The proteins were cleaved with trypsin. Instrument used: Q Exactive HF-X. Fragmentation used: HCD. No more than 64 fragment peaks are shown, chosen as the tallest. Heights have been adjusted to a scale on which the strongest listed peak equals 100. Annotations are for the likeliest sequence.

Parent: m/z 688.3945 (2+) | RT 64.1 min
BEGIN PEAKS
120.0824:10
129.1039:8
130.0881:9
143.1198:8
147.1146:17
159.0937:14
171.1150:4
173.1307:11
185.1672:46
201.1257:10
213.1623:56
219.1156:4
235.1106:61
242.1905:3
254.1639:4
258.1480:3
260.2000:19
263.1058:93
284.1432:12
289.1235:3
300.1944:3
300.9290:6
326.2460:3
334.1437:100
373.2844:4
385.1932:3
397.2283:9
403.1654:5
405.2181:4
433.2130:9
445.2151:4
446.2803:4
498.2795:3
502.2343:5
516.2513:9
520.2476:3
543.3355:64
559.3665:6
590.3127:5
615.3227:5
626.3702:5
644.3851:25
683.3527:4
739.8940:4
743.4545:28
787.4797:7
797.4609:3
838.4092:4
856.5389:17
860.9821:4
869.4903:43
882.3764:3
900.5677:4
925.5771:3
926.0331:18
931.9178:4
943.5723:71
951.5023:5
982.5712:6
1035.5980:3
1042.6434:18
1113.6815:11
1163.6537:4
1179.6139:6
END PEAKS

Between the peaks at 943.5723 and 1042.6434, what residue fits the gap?
Difference 99.0711, in line with valine (V) (residue mass 99.0684).

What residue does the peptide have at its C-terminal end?
K (lysine).

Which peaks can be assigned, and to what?
mz,ion
120.08,F immonium
129.10,y1-18
130.09,y1-17
143.12,int. AV-28
147.11,y1
159.09,W immonium
171.12,int. AV
173.13,int. SL-28
201.13,int. SL
219.12,int. FA
235.11,a2
242.19,y2-18
258.15,int. AVS
260.20,y2
263.11,b2
284.14,int. PW
300.19,int. VSL
334.14,b3
385.19,int. TPW
397.23,int. PWI
405.22,a4
433.21,b4
446.28,y3
498.28,int. TPWI
502.23,b5-18
520.25,b5
543.34,y4
615.32,b6-18
626.37,y5-18
644.39,y5
743.45,y6
856.54,y7
943.57,y8
1042.64,y9
1113.68,y10

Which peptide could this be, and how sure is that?
  DFAVSLVTPWIK (high, 99%)
Probable second peptide in the scan: VLIPRPETEQLVEWILK (3+), giving b2 213.16, b3 326.25, y3 373.28, y4 559.37, y6 787.48, y7 900.57, b9 1035.60, b10 1163.65